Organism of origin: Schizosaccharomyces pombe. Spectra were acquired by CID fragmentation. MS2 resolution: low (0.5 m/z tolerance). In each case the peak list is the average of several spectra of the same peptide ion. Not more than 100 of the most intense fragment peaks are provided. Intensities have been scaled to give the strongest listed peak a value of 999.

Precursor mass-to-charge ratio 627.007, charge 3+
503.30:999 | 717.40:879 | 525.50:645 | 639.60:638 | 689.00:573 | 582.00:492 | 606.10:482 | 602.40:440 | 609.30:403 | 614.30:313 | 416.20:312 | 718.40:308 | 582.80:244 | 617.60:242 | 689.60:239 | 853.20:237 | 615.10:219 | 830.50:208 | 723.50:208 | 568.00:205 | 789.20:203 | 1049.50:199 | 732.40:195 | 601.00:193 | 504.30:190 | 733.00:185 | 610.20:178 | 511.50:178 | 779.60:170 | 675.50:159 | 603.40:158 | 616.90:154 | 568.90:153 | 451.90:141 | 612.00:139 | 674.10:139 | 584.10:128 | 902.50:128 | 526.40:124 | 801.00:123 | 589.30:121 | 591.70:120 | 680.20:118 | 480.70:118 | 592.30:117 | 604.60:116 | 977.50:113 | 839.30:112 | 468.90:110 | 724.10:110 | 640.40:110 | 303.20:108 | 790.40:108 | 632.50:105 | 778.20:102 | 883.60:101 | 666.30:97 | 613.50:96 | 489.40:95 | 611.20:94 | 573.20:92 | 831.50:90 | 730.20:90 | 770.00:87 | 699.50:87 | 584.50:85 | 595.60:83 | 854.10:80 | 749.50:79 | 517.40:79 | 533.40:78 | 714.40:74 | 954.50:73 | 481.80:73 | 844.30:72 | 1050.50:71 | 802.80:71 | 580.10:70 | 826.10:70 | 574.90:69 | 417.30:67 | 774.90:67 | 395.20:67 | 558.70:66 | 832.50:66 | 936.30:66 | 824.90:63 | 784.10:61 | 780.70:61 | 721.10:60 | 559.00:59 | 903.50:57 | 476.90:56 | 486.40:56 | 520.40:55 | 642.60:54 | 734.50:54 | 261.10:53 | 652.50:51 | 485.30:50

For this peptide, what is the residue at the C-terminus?
R, that is, arginine.

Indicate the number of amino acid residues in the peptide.
16 residues in total.

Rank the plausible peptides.
#1 LPLPHNTEFLDVSLQR 0.99

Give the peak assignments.
- 303.20: y2
- 416.20: y3
- 503.30: y4
- 602.40: y5
- 717.40: y6
- 830.50: y7
- 977.50: y8
- 489.40: y8 2+
- 883.60: y15 2+
- 902.50: b8
- 451.90: b8 2+
- 1049.50: b9
- 525.50: b9 2+
- 582.00: b10 2+
- 639.60: b11 2+
- 689.00: b12 2+
- 732.40: b13 2+
- 789.20: b14 2+
- 853.20: b15 2+
- 485.30: y4-H2O
- 723.50: b13-H2O 2+
- 417.30: y3 iso1
- 504.30: y4 iso1
- 603.40: y5 iso1
- 718.40: y6 iso1
- 831.50: y7 iso1
- 903.50: b8 iso1
- 1050.50: b9 iso1